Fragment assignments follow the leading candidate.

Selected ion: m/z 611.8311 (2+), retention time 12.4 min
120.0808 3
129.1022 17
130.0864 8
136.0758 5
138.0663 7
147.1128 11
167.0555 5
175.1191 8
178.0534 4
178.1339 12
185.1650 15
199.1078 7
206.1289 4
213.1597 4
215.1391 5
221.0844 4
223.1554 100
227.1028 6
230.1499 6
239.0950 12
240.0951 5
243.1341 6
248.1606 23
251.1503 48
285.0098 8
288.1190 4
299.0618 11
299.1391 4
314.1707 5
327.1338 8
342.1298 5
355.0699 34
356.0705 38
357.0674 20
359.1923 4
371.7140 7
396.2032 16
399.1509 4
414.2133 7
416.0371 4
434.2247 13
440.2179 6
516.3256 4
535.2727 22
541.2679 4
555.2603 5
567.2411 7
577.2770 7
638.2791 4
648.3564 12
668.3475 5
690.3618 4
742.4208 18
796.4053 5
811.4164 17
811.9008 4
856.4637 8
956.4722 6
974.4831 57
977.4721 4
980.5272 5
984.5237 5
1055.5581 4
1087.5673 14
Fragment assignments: {"y1": 175.12, "a2": 215.14, "b2": 243.13, "b3": 314.17, "y4": 555.26, "y5": 668.35, "y6": 796.41, "y8": 980.53}
Assignment: IEALQLHENR
Conf.: strong, 90%
Next best: nothing close
Molecular formula: C52H87N17O17 | Theoretical neutral mass: 1221.6466 Da | Mass error: +0.9 ppm | Intensity explained: 6% | Protein match: Importin subunit alpha-8 (KPNA7, A9QM74) | Location: 463-472 | Taxon: Homo sapiens
Probable co-eluting peptide: VIPEDGPAAQNPENVKR (3+, m/z 611.99): b2 213.16, y4 516.33, y6 742.42, y7 856.46, y8 984.52, y9 1055.56

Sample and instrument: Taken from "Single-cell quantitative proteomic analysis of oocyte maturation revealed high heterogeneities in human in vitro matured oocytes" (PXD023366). Biological source: Homo sapiens. Experimental condition: material: oocyte (single cell); time: metaphase II; treatment: in vivo maturation. Digested with trypsin. Acquisition: HCD on Q Exactive HF.